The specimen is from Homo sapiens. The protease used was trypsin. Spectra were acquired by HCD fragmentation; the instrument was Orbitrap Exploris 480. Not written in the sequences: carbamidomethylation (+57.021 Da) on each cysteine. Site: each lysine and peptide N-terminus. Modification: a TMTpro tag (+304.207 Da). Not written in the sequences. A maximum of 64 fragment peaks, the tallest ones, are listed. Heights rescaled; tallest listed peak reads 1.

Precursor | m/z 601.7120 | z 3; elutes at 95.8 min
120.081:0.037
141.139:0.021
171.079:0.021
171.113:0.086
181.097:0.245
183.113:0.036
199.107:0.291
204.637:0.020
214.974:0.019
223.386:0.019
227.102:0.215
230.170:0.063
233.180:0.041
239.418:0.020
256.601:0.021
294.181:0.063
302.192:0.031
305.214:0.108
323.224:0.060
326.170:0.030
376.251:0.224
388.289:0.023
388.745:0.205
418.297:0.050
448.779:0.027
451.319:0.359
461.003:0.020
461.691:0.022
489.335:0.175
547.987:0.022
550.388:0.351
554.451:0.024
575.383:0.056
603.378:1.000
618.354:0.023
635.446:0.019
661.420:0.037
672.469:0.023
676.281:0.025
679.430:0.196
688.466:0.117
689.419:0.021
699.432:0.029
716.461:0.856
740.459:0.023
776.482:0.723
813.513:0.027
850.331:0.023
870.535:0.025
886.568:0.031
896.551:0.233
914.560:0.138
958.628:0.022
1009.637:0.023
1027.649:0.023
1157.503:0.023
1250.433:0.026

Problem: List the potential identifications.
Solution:
1. ALNLPTLPEVK (0.99)

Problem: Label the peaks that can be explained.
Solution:
b3: 603.378
b4: 716.461
y4: 776.482
y1: 451.319
y2: 550.388
int(PT): 199.107
int(PT-H2O): 181.097
b6-H2O: 896.551
b1: 376.251
int(PE): 227.102
y4 2+: 388.745
y3: 679.430
b2: 489.335
b6: 914.560
a4: 688.466
cleaved tag: 305.214
int(PT-CO): 171.113
a3: 575.383
y3-H2O: 661.420
a6: 886.568
int(PEV): 326.170
b4-NH3: 699.432
b5: 813.513
b7: 1027.649
b7-H2O: 1009.637